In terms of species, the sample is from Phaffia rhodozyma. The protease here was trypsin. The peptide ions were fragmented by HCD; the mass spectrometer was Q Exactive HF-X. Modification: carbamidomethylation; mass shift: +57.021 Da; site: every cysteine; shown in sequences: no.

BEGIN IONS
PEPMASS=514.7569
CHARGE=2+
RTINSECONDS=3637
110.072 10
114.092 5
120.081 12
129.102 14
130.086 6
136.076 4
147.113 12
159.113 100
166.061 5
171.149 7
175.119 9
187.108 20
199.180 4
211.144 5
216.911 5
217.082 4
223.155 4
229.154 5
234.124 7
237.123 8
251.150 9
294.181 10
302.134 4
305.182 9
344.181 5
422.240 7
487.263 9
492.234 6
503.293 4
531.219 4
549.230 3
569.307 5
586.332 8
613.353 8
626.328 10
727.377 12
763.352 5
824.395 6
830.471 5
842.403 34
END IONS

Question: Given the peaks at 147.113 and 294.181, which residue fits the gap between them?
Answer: That is a gap of 147.068, so it matches phenylalanine (F) (residue mass 147.068).

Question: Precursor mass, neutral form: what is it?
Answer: Evaluating 2 × (m/z − 1.00728) gives 1027.499 Da.

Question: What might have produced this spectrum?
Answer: SVDTGFGAFK (secure)

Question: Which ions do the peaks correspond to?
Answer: 147.113 y1, 294.181 y2, 422.240 y4, 569.307 y5, 626.328 y6, 727.377 y7, 842.403 y8, 187.108 b2, 302.134 b3, 129.102 y1-H2O, 130.086 y1-NH3, 824.395 y8-H2O, 159.113 a2, 217.082 internal DT, 120.081 imm. F